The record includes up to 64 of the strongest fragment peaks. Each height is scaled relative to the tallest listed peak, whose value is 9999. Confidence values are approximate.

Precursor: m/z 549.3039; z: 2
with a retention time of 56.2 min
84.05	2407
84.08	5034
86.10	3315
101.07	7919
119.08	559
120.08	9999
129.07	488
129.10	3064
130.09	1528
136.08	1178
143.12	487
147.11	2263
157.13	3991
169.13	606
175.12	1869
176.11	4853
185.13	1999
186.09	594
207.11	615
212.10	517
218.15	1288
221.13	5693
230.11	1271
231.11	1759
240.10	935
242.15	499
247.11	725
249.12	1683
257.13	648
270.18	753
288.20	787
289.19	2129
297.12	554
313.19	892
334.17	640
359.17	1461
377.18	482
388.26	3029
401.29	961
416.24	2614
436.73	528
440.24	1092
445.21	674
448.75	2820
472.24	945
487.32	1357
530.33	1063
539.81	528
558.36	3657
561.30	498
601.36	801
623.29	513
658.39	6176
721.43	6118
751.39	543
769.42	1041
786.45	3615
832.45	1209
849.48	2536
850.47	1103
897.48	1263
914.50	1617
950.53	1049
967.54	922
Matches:
1) FTQYAVVAAK, probability 99%
Modified residues: none
Precursor mass error: +1.4 ppm
Matched intensity: 56%
Cleavages seen: 9 of 9
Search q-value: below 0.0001
Protein match: 3-oxoacyl-[acyl-carrier-protein] synthase 2 (BATR1942_03300, A0ABM5LV39)
Species: Bacillus atrophaeus
Neutral mass: 1096.593 Da
Residues whose order the peaks leave open: none
Marked peaks: imm(Q-NH3) at 84.05, imm(K-NH3) at 84.08, imm(Q) at 101.07, imm(F) at 120.08, y1-H2O at 129.10, y1-NH3 at 130.09, imm(Y) at 136.08, y1 at 147.11, y2 at 218.15, a2 at 221.13, b2-H2O at 231.11, internal VAA at 242.15, b2 at 249.12, internal AVV at 270.18, y3 at 289.19, internal YAV at 334.17, b3-H2O at 359.17, b3 at 377.18, y4 at 388.26, y5 at 487.32, y6 at 558.36, y7 at 721.43, y8-NH3 at 832.45, y8 at 849.48, y9 at 950.53
Probably co-isolated: ALQQGAELIR, 2+, precursor 549.82. Ions: y1 at 175.12, b2 at 185.13, y2 at 288.20, b3 at 313.19, y3 at 401.29, y4 at 530.33, y5 at 601.36, y6 at 658.39, y7 at 786.45, y8 at 914.50

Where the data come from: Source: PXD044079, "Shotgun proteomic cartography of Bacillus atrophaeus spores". The sample derives from Bacillus atrophaeus ATCC 9372. Experimental condition: strain: ATCC 9372; material: spores; extract: SDS-PAGE single band, trypsin digest. Digest: trypsin. Data were collected on Q Exactive HF.